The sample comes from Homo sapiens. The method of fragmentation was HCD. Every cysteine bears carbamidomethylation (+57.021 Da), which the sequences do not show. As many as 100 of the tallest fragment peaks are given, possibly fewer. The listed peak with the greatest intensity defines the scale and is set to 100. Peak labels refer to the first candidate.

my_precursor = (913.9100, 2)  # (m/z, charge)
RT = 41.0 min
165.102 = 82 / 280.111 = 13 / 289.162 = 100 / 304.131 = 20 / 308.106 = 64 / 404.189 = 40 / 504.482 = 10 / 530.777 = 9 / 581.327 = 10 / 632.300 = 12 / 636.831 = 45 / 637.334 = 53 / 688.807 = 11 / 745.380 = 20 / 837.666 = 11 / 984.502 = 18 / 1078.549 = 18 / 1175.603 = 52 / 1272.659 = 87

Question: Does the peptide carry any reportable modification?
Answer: Modifications to report: none.

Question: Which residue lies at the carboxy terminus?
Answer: Arginine, written R.

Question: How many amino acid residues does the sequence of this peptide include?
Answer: It has 15 residues.

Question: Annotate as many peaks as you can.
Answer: 289.162 = y(2) +NR, 404.189 = y(3) +D, 632.300 = y(5) +LD, 745.380 = y(6) +L, 1078.549 = y(9) +GYI, 1175.603 = y(10) +P, 1272.659 = y(11) +P, 636.831 = y(11)^2, 308.106 = b(2) +FC, 530.777 = y(9)-H2O^2, 280.111 = a(2), 637.334 = y(11)^2 M+1

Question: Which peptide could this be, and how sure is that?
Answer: {"FCSCPPGYILLDDNR": "confident"}